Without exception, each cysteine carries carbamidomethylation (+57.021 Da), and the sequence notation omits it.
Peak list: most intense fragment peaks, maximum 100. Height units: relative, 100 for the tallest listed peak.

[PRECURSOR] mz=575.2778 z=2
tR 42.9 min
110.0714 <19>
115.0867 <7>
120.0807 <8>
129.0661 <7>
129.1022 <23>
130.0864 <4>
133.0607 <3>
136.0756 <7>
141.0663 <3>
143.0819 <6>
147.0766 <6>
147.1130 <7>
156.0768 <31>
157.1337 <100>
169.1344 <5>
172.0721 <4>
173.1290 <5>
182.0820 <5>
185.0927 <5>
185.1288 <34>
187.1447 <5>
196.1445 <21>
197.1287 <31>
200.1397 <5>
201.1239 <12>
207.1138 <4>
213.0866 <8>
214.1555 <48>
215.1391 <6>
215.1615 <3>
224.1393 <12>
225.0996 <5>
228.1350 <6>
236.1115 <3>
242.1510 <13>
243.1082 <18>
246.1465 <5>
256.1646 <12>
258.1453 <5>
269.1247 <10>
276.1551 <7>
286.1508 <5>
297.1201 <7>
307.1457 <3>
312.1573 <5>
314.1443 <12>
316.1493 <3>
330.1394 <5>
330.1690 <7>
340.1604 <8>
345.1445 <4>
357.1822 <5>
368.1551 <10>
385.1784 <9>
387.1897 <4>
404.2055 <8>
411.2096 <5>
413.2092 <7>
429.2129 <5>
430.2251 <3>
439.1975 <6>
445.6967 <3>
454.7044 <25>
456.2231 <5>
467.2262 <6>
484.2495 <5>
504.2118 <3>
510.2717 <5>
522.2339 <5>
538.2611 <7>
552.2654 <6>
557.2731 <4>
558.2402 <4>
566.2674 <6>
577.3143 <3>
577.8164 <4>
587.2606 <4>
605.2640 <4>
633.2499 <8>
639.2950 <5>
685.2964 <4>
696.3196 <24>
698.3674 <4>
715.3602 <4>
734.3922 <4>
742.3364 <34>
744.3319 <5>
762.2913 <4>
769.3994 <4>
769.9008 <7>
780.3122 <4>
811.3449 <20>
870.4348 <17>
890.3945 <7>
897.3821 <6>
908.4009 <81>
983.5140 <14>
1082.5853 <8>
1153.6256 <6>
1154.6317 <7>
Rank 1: QLPDGSFEEK
Reliability: near certain
Competing matches: nothing close
Mods: none
Molecular formula: C50H76N12O19
Calculated monoisotopic mass: 1148.5350 Da
Mass error: +5.3 ppm
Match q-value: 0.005
Protein: Complement C3a.1 precursor (c3a.1, A0A8M1P7C1)
Protein positions: 1095-1104
Order taken from the database: Q1-L2, F7-E8
Fragment assignments: imm(F) 120.0807; y1-H2O 129.1022; y1-NH3 130.0864; y1 147.1130; a2 214.1555; a2 isotope 215.1615; b2-H2O 224.1393; b2 242.1510; y2-H2O 258.1453; y2 276.1551; y3-H2O 387.1897; y8-H2O++ 445.6967; y8++ 454.7044; int. PDGSF 504.2118; y4 552.2654; prec-H2O++ 566.2674; int. PDGSFE 633.2499; y5 639.2950; y6 696.3196; y7 811.3449; y8-H2O 890.3945; y8 908.4009

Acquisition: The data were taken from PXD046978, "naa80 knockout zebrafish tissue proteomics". Taxon: Danio rerio. Sample details: material: gut; genotype: wild type. The peptides come from proteins digested with trypsin. Tandem mass spectra were obtained on Orbitrap Exploris 480 by means of HCD fragmentation.